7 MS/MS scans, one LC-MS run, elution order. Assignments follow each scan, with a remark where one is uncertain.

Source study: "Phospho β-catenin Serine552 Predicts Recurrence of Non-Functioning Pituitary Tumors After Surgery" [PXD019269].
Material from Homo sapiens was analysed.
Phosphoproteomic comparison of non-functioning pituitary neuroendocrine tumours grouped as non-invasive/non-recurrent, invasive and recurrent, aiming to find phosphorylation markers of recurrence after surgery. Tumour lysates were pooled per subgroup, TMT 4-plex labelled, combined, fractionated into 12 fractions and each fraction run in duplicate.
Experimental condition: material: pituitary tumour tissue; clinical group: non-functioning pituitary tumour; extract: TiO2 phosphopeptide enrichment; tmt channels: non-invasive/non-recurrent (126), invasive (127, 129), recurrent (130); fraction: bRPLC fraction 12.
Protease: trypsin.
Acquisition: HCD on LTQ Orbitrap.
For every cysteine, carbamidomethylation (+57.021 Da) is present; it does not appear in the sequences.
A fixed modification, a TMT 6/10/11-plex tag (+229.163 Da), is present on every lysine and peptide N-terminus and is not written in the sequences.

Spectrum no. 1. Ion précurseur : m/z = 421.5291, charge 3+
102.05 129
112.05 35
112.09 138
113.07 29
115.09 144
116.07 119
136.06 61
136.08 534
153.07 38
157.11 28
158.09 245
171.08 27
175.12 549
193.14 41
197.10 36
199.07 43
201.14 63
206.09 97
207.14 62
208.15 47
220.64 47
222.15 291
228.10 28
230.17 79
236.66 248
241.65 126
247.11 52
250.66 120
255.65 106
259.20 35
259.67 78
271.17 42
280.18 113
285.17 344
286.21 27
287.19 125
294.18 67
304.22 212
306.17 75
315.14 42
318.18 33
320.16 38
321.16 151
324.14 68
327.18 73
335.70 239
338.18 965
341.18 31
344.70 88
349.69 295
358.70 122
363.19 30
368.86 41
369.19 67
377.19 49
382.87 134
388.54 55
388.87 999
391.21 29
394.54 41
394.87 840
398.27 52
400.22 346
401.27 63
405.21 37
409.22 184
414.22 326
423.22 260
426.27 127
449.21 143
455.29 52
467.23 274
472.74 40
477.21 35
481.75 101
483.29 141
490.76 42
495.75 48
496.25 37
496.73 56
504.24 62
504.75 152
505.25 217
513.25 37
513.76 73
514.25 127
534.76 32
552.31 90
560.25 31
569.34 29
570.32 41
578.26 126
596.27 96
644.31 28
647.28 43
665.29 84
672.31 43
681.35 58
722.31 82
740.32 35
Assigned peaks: [(175.12, "y1"), (338.18, "y2"), (467.23, "y3"), (596.27, "y4"), (287.19, "b1"), (222.15, "b2^2+"), (250.66, "b3^2+"), (157.11, "y1-H2O"), (158.09, "y1-NH3"), (321.16, "y2-NH3"), (449.21, "y3-H2O"), (578.26, "y4-H2O"), (665.29, "y5-H3PO4"), (722.31, "y6-H3PO4"), (426.27, "b2-NH3"), (483.29, "b3-NH3"), (569.34, "b4-H3PO4"), (285.17, "b4-H3PO4^2+"), (349.69, "b5-H3PO4^2+"), (414.22, "b6-H3PO4^2+"), (495.75, "b7-H3PO4^2+"), (259.20, "a1"), (388.87, "precursor-H3PO4^3+"), (102.05, "imm. E"), (112.09, "imm. R-NH3"), (136.08, "imm. Y"), (230.17, "intact tag")]
Candidate: GRGS[Phospho]EEYR
Match confidence: very strong, 99%

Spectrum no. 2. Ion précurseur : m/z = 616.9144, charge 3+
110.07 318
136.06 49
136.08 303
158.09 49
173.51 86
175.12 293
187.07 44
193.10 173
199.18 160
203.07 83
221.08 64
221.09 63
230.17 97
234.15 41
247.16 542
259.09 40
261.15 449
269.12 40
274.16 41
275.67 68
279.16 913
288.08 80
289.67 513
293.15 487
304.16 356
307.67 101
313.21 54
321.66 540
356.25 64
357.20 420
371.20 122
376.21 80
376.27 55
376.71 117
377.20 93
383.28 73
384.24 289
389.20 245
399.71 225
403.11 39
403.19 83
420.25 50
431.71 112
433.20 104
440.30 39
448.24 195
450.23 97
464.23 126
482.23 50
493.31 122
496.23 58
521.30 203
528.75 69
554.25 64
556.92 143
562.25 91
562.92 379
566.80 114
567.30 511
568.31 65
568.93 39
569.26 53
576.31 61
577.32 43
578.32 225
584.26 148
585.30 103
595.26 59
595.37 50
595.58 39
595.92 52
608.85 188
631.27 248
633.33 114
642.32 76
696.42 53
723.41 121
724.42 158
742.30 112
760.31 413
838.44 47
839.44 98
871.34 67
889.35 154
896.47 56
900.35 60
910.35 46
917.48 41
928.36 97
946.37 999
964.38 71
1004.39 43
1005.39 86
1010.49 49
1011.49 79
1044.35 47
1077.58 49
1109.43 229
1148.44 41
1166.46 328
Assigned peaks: [(175.12, "y1"), (304.16, "y2"), (433.20, "y3"), (562.25, "y4"), (1044.35, "y8"), (377.20, "b1"), (448.24, "b2"), (585.30, "b3"), (293.15, "b3^2+"), (642.32, "b4"), (321.66, "b4^2+"), (403.19, "b5^2+"), (431.71, "b6^2+"), (496.23, "b7^2+"), (158.09, "y1-NH3"), (631.27, "y5-H3PO4"), (760.31, "y6-H3PO4"), (889.35, "y7-H3PO4"), (946.37, "y8-H3PO4"), (1109.43, "y9-H3PO4"), (1166.46, "y10-H3PO4"), (384.24, "b2-CH4SO"), (521.30, "b3-CH4SO"), (578.32, "b4-CH4SO"), (595.26, "b9-H3PO4^2+"), (420.25, "a2"), (584.26, "precursor-H3PO4^3+"), (595.58, "precursor-CH4SO^3+"), (187.07, "internal-GE"), (193.10, "internal-GY-CO"), (221.09, "internal-GY"), (259.09, "internal-EE"), (110.07, "imm. H"), (136.08, "imm. Y"), (230.17, "intact tag"), (595.92, "precursor-CH4SO^3+ 13C")]
Candidate: M[Oxidation]AHGYGEES[Phospho]EEER
Match confidence: very strong, 99%

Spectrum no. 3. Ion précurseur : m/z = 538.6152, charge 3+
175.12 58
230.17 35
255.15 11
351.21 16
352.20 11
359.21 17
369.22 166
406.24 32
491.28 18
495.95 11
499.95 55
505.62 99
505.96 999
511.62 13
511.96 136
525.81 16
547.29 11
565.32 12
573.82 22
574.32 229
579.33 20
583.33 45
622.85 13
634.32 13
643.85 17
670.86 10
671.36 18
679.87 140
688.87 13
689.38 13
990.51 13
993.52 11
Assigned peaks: [(175.12, "y1"), (369.22, "y3"), (359.21, "b1"), (547.29, "b3"), (634.32, "b4"), (255.15, "y2-NH3"), (351.21, "y3-H2O"), (352.20, "y3-NH3"), (579.33, "y9-H3PO4^2+"), (574.32, "b7-H3PO4^2+"), (622.85, "b8-H3PO4^2+"), (505.96, "precursor-H3PO4^3+"), (230.17, "intact tag")]
Candidate: ESTSSKS[Phospho]PPR
Match confidence: strong, 95%

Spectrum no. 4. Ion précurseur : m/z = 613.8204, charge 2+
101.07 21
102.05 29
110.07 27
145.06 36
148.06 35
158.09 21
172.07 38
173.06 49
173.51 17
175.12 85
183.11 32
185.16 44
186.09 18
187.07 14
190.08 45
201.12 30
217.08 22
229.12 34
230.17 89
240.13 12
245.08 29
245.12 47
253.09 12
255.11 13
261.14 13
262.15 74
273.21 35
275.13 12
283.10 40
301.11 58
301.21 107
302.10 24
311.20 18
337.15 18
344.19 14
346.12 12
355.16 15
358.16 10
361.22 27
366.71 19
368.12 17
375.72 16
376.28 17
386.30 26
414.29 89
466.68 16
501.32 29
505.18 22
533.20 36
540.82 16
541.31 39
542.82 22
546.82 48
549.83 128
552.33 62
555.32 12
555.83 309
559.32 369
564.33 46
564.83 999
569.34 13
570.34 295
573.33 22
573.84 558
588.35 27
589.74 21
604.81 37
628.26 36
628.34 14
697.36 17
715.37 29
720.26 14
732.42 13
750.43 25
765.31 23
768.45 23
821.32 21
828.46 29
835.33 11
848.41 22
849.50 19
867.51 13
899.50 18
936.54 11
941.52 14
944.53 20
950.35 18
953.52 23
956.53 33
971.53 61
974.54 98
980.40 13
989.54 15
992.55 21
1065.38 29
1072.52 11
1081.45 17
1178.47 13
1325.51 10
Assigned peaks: [(175.12, "y1"), (262.15, "y2"), (361.22, "y3"), (559.32, "y5"), (301.21, "b1"), (414.29, "b2"), (501.32, "b3"), (158.09, "y1-NH3"), (245.12, "y2-NH3"), (344.19, "y3-NH3"), (541.31, "y5-H2O"), (628.34, "y6-H3PO4"), (715.37, "y7-H3PO4"), (828.46, "y8-H3PO4"), (570.34, "b4-H3PO4"), (768.45, "b6-H3PO4"), (848.41, "b6-H2O"), (867.51, "b7-H3PO4"), (273.21, "a1"), (386.30, "a2"), (564.83, "precursor-H3PO4^2+"), (604.81, "precursor-H2O^2+"), (183.11, "internal-IS-H2O"), (201.12, "internal-IS"), (368.12, "internal-ISS[Phospho]"), (230.17, "intact tag")]
Candidate: AISS[Phospho]PTVSR
Match confidence: very strong, 99%

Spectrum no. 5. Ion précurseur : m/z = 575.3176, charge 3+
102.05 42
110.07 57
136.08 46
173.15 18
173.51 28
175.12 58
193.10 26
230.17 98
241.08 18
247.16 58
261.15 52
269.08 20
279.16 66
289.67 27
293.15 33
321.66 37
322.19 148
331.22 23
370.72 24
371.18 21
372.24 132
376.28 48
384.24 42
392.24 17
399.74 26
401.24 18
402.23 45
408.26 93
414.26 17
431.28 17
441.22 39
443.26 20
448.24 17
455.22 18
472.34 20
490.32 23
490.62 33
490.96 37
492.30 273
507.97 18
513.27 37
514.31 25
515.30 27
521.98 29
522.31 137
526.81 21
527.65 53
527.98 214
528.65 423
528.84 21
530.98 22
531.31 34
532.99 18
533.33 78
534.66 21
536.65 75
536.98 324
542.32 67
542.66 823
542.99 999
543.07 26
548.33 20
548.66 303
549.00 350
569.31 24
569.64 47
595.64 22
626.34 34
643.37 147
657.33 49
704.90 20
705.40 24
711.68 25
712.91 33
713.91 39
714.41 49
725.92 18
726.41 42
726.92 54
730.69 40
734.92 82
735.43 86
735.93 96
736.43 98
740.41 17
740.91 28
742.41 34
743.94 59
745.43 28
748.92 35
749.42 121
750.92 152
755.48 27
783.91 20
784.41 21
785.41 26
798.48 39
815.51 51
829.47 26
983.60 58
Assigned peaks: [(175.12, "y1"), (815.51, "y4"), (408.26, "y4^2+"), (983.60, "y6"), (492.30, "y6^2+"), (371.18, "b4^2+"), (455.22, "b6^2+"), (798.48, "y4-NH3"), (399.74, "y4-NH3^2+"), (526.81, "y7-H3PO4^2+"), (643.37, "b4-H3PO4"), (322.19, "b4-H3PO4^2+"), (370.72, "b5-H3PO4^2+"), (542.66, "precursor-H3PO4^3+"), (569.31, "precursor-H2O^3+"), (569.64, "precursor-NH3^3+"), (230.17, "intact tag"), (542.99, "precursor-H3PO4^3+ 13C")]
Candidate: SRTS[Phospho]PAPWKR
Match confidence: moderate, 80%
Alternatives: S[Phospho]RTSPAPWKR, very weak, 10%; other, very weak, 10%

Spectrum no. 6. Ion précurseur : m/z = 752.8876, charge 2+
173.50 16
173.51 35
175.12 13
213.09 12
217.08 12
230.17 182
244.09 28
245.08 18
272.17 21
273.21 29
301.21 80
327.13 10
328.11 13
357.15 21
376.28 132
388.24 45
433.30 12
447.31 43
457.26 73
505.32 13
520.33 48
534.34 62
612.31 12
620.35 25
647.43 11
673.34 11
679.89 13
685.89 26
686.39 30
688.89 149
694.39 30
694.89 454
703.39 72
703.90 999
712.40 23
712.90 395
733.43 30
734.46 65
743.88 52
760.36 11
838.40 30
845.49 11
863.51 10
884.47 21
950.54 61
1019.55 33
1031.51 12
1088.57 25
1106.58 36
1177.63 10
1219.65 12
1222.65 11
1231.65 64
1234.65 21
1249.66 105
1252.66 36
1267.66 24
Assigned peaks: [(376.28, "y1"), (447.31, "y2"), (534.34, "y3"), (647.43, "y4"), (734.46, "y5"), (863.51, "y6"), (950.54, "y7"), (301.21, "b1"), (388.24, "b2"), (845.49, "y6-H2O"), (1019.55, "y8-H3PO4"), (1106.58, "y9-H3PO4"), (457.26, "b3-H3PO4"), (673.34, "b5-H3PO4"), (760.36, "b6-H3PO4"), (273.21, "a1"), (703.90, "precursor-H3PO4^2+"), (743.88, "precursor-H2O^2+"), (217.08, "internal-SE"), (230.17, "intact tag")]
Candidate: ASS[Phospho]SESLSAK
Match confidence: strong, 95%

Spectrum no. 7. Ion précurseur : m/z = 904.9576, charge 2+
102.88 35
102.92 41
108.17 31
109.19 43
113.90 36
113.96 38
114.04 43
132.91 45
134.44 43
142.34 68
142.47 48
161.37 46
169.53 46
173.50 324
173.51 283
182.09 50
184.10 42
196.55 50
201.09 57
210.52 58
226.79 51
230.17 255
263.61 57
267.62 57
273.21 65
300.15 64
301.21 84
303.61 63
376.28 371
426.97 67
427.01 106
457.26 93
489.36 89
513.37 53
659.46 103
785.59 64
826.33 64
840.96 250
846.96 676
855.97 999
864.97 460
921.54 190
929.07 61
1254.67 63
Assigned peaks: [(376.28, "y1"), (489.36, "y2"), (659.46, "y4"), (921.54, "y6"), (1254.67, "y9"), (301.21, "b1"), (457.26, "b3-H3PO4"), (273.21, "a1"), (855.97, "precursor-H3PO4^2+"), (230.17, "intact tag")]
Candidate: ASS[Phospho]FADMMGILK
Match confidence: moderate, 75%
Alternatives: AS[Phospho]SFADMMGILK, very weak, 25%